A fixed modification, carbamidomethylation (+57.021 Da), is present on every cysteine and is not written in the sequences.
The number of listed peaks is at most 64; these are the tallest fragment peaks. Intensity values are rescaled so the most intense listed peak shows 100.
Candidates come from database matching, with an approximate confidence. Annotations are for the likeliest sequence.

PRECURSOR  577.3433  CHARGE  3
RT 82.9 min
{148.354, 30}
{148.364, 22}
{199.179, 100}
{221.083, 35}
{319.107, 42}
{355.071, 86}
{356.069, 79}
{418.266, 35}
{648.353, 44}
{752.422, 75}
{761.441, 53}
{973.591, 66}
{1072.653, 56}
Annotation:
ion	m/z
y6	648.353
y7 +L	761.441
y9 +IV	973.591
y10 +V	1072.653
y14^2	752.422
a2	199.179
int(GNM[+15.9949])	319.107
Proposed sequence: LLGNM[+15.9949]IVIVLGHHLGK
Est. probability: 0.90
Modifications: oxidation on M5 | Calculated mass: 1729.0073 Da | Precursor error: +0.5 ppm | Cleavages seen: 5 of 15

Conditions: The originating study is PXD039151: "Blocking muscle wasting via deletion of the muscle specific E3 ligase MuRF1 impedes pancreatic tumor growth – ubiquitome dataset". Material from Mus musculus was analysed. Experimental condition: material: tibialis anterior muscle (pooled); extract: diGly (K-ε-GG) ubiquitin remnant peptide enrichment. Peptides were produced with trypsin as the protease. The measurements used Orbitrap Fusion Lumos as the mass spectrometer and HCD for fragmentation.